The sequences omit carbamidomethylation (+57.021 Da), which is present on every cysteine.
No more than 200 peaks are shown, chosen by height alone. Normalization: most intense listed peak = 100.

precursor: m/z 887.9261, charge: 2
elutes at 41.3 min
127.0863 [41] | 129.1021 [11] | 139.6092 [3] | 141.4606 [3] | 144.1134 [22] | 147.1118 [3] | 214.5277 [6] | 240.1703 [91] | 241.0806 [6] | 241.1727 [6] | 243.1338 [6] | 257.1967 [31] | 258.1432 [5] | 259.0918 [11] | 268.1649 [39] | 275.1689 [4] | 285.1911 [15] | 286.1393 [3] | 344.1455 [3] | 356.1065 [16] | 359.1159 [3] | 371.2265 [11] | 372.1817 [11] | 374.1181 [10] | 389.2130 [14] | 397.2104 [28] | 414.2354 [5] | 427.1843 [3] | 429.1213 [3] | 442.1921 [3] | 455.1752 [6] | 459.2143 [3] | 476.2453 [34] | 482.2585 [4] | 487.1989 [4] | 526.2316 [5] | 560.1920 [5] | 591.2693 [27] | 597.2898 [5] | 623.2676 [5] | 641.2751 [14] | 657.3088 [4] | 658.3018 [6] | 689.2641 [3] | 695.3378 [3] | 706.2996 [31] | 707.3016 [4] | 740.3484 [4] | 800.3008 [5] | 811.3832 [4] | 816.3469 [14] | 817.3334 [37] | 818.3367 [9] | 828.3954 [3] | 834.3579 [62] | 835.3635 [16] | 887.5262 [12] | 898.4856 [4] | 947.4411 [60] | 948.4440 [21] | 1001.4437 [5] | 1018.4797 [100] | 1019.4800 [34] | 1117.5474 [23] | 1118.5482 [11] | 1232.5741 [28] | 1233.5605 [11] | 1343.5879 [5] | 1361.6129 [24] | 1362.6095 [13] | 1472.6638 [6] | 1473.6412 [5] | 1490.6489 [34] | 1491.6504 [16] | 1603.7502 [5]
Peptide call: K(+43.01)LEEDVAIQDDSNQK
Estimated probability: 90%
Alternatives: -
Elemental formula: C72H119N21O31
Theoretical neutral mass: 1773.8381 Da
Precursor error: -0.2 ppm
Bond coverage: 14 of 14
From protein: Myosin motor domain-containing protein (DPMN_026642, A0A9D4RDQ0)
Location: 875-889
Species: Dreissena polymorpha
Observed mass: 1773.838 Da
Fragment ions:
y1-H2O: 129.1021
a1: 144.1134
y1: 147.1118
EE-H2O internal: 241.0806
LE internal: 243.1338
a2: 257.1967
y2-NH3: 258.1432
EE internal: 259.0918
b2-NH3: 268.1649
y2: 275.1689
b2: 285.1911
DVA internal: 286.1393
EDV internal: 344.1455
EED-H2O internal: 356.1065
QDD internal: 359.1159
y3-NH3: 372.1817
EED internal: 374.1181
y3: 389.2130
b3-NH3: 397.2104
b3: 414.2354
y4-NH3: 459.2143
y4: 476.2453
LEED internal: 487.1989
y5: 591.2693
b5-NH3: 641.2751
b5: 658.3018
y6-NH3: 689.2641
y6: 706.2996
y6 13C: 707.3016
b6-NH3: 740.3484
b7-NH3: 811.3832
y7-H2O: 816.3469
y7-NH3: 817.3334
y7-NH3 13C: 818.3367
y7: 834.3579
y7 13C: 835.3635
y8: 947.4411
y8 13C: 948.4440
y9-NH3: 1001.4437
y9: 1018.4797
y9 13C: 1019.4800
y10: 1117.5474
y10 13C: 1118.5482
y11: 1232.5741
y12-H2O: 1343.5879
y12: 1361.6129
y12 13C: 1362.6095
y13-H2O: 1472.6638
y13-NH3: 1473.6412
y13: 1490.6489
y13 13C: 1491.6504
y14: 1603.7502

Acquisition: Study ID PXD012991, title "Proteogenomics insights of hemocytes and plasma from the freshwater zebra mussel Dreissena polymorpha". The sample material stems from Dreissena polymorpha. Protease for the digest: trypsin. Run on Q Exactive.